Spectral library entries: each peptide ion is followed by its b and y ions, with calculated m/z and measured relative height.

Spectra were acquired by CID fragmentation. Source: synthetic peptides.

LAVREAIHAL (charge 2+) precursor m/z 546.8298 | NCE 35
203.139; 20 y2 / 340.198; 130 y3 / 440.298; 10 b4 / 445.764; 999 b8^2+ /
453.282; 30 y4 / 454.769; 30 y8^2+ / 481.283; 909 b9^2+ / 490.288; 220 y9^2+ /
524.319; 60 y5 / 569.341; 20 b5 / 640.378; 50 b6 / 753.462; 430 b7 /
890.521; 60 b8

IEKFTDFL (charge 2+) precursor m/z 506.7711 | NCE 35
243.134; 370 b2 / 279.170; 220 y2 / 367.690; 30 b6^2+ / 371.229; 60 b3 /
394.197; 60 y3 / 441.224; 420 b7^2+ / 450.229; 70 y7^2+ / 495.245; 30 y4 /
518.297; 50 b4 / 619.345; 140 b5 / 642.313; 110 y5 / 734.372; 290 b6 /
770.408; 999 y6 / 881.440; 500 b7 / 899.451; 240 y7

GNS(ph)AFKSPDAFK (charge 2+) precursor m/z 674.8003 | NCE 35
294.181; 230 y2 / 339.070; 60 b3 / 343.139; 30 b6^2+ / 365.218; 629 y3 /
386.655; 40 b7^2+ / 396.716; 40 y7^2+ / 410.107; 20 b4 / 470.250; 50 y8^2+ /
480.245; 60 y4 / 492.695; 60 b9^2+ / 505.769; 430 y9^2+ / 528.213; 110 b10^2+ /
557.176; 100 b5 / 577.298; 509 y5 / 589.268; 330 y10^2+ / 646.290; 220 y11^2+ /
664.330; 999 y6 / 685.271; 70 b6 / 772.303; 160 b7 / 792.425; 470 y7 /
869.355; 30 b8 / 939.493; 440 y8 / 984.382; 380 b9 / 1010.531; 410 y9 /
1055.419; 80 b10 / 1202.488; 200 b11

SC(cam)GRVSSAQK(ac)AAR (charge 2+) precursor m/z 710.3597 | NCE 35
246.156; 40 y2 / 248.070; 90 b2 / 305.091; 30 b3 / 317.193; 100 y3 /
430.733; 10 y8^2+ / 461.193; 280 b4 / 467.214; 10 b9^2+ / 480.267; 30 y9^2+ /
487.299; 130 y4 / 552.267; 120 b10^2+ / 558.318; 60 y10^2+ / 560.261; 100 b5 /
586.828; 350 y11^2+ / 587.785; 110 b11^2+ / 615.357; 200 y5 / 623.304; 30 b12^2+ /
647.293; 150 b6 / 666.844; 80 y12^2+ / 686.394; 260 y6 / 734.325; 40 b7 /
773.426; 350 y7 / 805.362; 130 b8 / 860.458; 999 y8 / 933.421; 280 b9 /
959.527; 829 y9 / 1103.526; 240 b10 / 1174.563; 160 b11 / 1245.600; 400 b12

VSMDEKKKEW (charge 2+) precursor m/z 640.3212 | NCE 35
187.108; 11 b2 / 205.097; 42 y1 / 334.140; 84 y2 / 424.237; 42 y6^2+ /
433.175; 116 b4 / 462.235; 158 y3 / 473.755; 116 b8^2+ / 481.751; 63 y7^2+ /
538.276; 999 b9^2+ / 547.271; 789 y8^2+ / 562.218; 137 b5 / 590.330; 168 y4 /
590.787; 999 y9^2+ / 690.313; 53 b6 / 718.425; 200 y5 / 818.408; 168 b7 /
847.467; 252 y6 / 946.503; 242 b8 / 962.494; 147 y7 / 1075.545; 137 b9 /
1093.535; 126 y8 / 1180.567; 32 y9

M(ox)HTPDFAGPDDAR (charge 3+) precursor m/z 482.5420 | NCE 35
175.119; 10 y1 / 246.156; 90 y2 / 287.135; 649 y5^2+ / 315.646; 759 y6^2+ /
351.164; 210 y7^2+ / 361.183; 30 y3 / 373.152; 80 b6^2+ / 386.149; 50 b3 /
408.671; 609 b7^2+ / 424.698; 70 y8^2+ / 437.182; 999 b8^2+ / 476.210; 110 y4 /
543.221; 20 b10^2+ / 573.263; 669 y5 / 581.262; 160 y11^2+ / 598.229; 60 b5 /
600.735; 60 b11^2+ / 630.284; 709 y6 / 636.253; 30 b12^2+ / 649.792; 10 y12^2+ /
701.321; 80 y7 / 745.297; 140 b6 / 816.334; 290 b7 / 873.356; 210 b8